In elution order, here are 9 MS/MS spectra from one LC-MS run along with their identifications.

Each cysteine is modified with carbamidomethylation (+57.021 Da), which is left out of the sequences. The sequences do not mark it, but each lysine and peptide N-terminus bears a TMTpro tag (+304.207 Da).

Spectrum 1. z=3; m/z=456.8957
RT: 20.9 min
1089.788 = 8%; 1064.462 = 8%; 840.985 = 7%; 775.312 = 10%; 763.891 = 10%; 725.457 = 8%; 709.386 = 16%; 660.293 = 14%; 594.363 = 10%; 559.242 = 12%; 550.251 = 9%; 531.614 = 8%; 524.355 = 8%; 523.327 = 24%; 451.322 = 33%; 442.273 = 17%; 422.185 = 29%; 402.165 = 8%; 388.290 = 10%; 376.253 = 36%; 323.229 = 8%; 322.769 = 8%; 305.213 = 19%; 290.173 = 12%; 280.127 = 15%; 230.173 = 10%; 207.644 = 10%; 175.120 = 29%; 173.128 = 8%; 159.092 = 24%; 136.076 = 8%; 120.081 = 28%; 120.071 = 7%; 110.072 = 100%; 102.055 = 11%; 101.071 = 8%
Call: AFADTHSCR, probability 0.99
Annotation: 175.120 is y1, 422.185 is y3, 559.242 is y4, 280.127 is y4^2, 660.293 is y5, 775.312 is y6, 376.253 is b1, 523.327 is b2, 594.363 is b3, 709.386 is b4, 110.072 is imm(H), 120.081 is imm(F)

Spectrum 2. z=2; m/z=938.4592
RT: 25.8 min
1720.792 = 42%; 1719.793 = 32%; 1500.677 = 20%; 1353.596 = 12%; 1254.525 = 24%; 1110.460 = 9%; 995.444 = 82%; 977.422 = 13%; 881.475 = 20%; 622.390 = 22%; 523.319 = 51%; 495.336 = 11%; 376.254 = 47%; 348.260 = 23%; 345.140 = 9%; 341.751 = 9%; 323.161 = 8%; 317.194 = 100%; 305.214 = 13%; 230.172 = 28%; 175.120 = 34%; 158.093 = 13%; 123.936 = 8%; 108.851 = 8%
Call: AFVGSDSGSSSTGDAAR, probability 0.90
Annotation: 175.120 is y1, 317.194 is y3, 995.444 is y11, 1110.460 is y12, 1254.525 is y14, 1353.596 is y15, 1500.677 is y16, 376.254 is b1, 523.319 is b2, 622.390 is b3, 881.475 is b6, 158.093 is y1-NH3, 348.260 is a1, 345.140 is int TGDA, 305.214 is tag ion

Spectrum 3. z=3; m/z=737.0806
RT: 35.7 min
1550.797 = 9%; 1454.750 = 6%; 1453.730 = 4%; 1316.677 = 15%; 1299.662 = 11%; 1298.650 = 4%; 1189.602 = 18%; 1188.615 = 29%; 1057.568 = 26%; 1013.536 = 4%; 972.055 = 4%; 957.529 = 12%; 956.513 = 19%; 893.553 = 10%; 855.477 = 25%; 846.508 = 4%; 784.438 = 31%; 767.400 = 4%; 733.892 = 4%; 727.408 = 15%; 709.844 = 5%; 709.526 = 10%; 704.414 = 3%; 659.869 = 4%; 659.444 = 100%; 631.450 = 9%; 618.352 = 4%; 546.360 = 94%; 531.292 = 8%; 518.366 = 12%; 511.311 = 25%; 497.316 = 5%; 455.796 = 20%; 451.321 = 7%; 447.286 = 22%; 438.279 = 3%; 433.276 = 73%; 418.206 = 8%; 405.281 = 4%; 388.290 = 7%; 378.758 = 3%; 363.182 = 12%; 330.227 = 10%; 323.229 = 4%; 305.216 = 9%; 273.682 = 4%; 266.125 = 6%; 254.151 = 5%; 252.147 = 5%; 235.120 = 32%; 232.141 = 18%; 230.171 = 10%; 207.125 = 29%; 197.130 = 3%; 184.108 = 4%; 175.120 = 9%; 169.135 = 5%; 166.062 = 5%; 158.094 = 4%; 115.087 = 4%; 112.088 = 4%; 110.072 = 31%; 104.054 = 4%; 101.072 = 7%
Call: QILPHQMTTAGPVLGEGR, probability 0.99
Annotation: 175.120 is y1, 232.141 is y2, 418.206 is y4, 531.292 is y5, 727.408 is y7, 784.438 is y8, 855.477 is y9, 956.513 is y10, 1057.568 is y11, 1188.615 is y12, 1316.677 is y13, 1453.730 is y14, 1550.797 is y15, 433.276 is b1, 546.360 is b2, 659.444 is b3, 893.553 is b5, 447.286 is b5^2, 511.311 is b6^2, 158.094 is y1-NH3, 767.400 is y8-NH3, 1298.650 is y13-H2O, 1299.662 is y13-NH3, 438.279 is b5-H2O^2, 618.352 is b8-H2O^2, 405.281 is a1, 518.366 is a2, 631.450 is a3, 169.135 is int PV-CO, 197.130 is int PV, 207.125 is int PH-CO, 235.120 is int PH, 254.151 is int GPV, 266.125 is int HQ, 363.182 is int PHQ, 101.072 is imm(Q), 104.054 is imm(M), 110.072 is imm(H), 112.088 is imm(R-NH3), 305.216 is tag ion

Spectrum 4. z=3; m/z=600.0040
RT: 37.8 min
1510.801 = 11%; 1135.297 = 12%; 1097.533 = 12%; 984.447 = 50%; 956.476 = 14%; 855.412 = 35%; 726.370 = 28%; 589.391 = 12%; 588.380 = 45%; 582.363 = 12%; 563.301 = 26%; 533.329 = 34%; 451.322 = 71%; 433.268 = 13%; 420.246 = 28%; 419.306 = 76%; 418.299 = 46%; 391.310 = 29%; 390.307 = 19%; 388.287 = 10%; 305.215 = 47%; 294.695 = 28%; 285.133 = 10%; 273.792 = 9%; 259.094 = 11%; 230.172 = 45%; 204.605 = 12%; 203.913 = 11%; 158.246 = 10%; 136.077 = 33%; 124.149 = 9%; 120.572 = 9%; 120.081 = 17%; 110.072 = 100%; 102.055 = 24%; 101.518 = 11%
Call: EEYEELLHK, probability 0.99
Annotation: 451.322 is y1, 588.380 is y2, 294.695 is y2^2, 563.301 is b2, 726.370 is b3, 855.412 is b4, 984.447 is b5, 1097.533 is b6, 259.094 is int EE, 102.055 is imm(E), 110.072 is imm(H), 136.077 is imm(Y), 305.215 is tag ion

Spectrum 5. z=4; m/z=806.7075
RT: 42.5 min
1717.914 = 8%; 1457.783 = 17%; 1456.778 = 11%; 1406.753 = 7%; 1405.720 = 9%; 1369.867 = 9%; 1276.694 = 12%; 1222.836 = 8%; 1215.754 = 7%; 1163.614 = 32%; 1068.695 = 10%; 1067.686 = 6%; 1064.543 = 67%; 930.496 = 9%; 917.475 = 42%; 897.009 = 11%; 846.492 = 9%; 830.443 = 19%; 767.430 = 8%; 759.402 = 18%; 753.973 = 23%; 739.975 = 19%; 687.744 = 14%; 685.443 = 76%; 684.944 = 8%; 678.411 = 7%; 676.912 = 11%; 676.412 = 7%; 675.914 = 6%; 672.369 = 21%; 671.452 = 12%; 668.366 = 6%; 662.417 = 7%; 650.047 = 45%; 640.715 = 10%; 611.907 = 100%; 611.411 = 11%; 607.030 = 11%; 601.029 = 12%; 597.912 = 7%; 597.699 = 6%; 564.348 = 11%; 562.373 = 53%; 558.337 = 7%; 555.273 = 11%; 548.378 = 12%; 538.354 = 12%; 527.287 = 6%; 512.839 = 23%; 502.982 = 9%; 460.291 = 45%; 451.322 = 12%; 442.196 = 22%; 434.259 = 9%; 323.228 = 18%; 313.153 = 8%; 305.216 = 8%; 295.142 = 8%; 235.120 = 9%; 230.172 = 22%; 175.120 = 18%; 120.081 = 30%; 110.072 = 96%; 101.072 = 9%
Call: KVTSVVFHPSQELVFSASPDATIR, probability 0.99
Annotation: 175.120 is y1, 460.291 is y4, 672.369 is y6, 759.402 is y7, 830.443 is y8, 917.475 is y9, 1064.543 is y10, 1163.614 is y11, 1276.694 is y12, 512.839 is b4^2, 562.373 is b5^2, 611.907 is b6^2, 1369.867 is b7, 685.443 is b7^2, 753.973 is b8^2, 502.982 is b8^3, 564.348 is b10^3, 607.030 is b11^3, 650.047 is b12^3, 687.744 is b13^3, 235.120 is int HP, 295.142 is int PSQ-H2O, 313.153 is int PSQ, 442.196 is int PSQE, 101.072 is imm(Q), 110.072 is imm(H), 120.081 is imm(F), 305.216 is tag ion

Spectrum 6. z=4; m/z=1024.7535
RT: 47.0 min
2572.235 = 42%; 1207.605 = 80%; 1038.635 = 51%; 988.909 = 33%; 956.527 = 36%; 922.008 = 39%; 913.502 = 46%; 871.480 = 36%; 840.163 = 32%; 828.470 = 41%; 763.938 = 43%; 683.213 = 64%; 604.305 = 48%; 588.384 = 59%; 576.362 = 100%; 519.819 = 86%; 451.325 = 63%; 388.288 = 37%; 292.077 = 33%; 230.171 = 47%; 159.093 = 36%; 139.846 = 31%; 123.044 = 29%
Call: WKDLPYDQSTWEEDEMNIPEYDDHK, probability 0.90
Annotation: 451.325 is y1, 588.384 is y2, 1207.605 is y7, 604.305 is y7^2, 1038.635 is b3, 519.819 is b3^2, 576.362 is b4^2, 763.938 is b7^2, 871.480 is b9^2, 922.008 is b10^2, 913.502 is b10-NH3^2, 159.093 is imm(W)

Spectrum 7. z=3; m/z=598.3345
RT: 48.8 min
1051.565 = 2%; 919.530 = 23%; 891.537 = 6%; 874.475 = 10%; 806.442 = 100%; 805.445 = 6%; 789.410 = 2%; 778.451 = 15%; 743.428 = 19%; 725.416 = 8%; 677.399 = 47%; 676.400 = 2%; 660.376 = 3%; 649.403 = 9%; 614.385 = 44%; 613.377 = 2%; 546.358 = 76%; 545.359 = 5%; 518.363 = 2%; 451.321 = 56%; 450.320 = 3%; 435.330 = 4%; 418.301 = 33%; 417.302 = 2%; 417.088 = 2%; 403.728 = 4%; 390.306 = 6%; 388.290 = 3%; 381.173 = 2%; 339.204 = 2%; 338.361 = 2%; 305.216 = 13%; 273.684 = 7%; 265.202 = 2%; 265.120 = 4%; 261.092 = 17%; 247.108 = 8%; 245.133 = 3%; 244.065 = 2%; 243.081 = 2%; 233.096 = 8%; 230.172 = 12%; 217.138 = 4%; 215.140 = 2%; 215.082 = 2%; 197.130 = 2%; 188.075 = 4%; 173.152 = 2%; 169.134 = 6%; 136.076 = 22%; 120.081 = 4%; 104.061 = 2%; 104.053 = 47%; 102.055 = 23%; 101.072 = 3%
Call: LQMELMEYK, probability 0.99
Annotation: 451.321 is y1, 614.385 is y2, 743.428 is y3, 874.475 is y4, 418.301 is b1, 546.358 is b2, 677.399 is b3, 806.442 is b4, 919.530 is b5, 725.416 is y3-H2O, 660.376 is b3-NH3, 789.410 is b4-NH3, 390.306 is a1, 518.363 is a2, 649.403 is a3, 778.451 is a4, 891.537 is a5, 217.138 is int LM-CO, 233.096 is int ME-CO, 243.081 is int ME-H2O, 245.133 is int LM, 261.092 is int ME, 101.072 is imm(Q), 102.055 is imm(E), 104.053 is imm(M), 136.076 is imm(Y), 305.216 is tag ion

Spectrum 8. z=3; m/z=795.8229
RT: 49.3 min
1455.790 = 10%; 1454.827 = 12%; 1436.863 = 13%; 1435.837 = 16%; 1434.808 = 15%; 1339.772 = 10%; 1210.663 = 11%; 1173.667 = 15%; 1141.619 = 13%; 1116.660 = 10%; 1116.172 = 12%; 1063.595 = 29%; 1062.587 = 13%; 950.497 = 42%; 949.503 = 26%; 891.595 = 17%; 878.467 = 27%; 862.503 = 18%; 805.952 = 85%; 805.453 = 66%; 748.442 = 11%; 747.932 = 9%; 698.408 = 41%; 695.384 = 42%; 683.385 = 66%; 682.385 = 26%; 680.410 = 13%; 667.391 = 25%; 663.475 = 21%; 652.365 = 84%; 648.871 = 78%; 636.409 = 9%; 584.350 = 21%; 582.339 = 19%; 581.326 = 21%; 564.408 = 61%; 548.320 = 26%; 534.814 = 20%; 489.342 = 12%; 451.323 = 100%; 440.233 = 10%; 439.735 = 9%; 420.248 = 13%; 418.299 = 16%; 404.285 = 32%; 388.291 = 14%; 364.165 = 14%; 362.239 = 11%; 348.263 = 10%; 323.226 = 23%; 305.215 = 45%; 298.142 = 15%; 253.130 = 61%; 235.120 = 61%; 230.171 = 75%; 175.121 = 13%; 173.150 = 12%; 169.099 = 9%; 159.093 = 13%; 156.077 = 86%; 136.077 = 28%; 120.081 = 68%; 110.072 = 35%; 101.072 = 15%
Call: DKSEVEVVDLVLK, probability 0.99
Annotation: 451.323 is y1, 564.408 is y2, 663.475 is y3, 891.595 is y5, 420.248 is b1, 534.814 is b4^2, 584.350 is b5^2, 648.871 is b6^2, 698.408 is b7^2, 747.932 is b8^2, 805.453 is b9^2, 305.215 is tag ion, 805.952 is b9^2 isotope

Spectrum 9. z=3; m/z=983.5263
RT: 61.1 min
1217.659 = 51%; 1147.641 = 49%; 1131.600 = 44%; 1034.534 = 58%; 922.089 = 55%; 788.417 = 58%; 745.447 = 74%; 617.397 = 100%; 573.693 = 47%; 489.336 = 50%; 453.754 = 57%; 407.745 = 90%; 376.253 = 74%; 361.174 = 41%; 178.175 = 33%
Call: ALQQCELVQNMIDLSISNLEGLR, probability 0.90
Annotation: 788.417 is y7, 376.253 is b1, 489.336 is b2, 617.397 is b3, 745.447 is b4, 1034.534 is b6

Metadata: Organism of origin: Mus musculus. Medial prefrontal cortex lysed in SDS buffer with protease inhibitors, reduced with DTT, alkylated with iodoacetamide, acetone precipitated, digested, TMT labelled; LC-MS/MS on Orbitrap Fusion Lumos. Experimental condition: material: medial prefrontal cortex. Proteolysis: trypsin. Run on Orbitrap Fusion Lumos.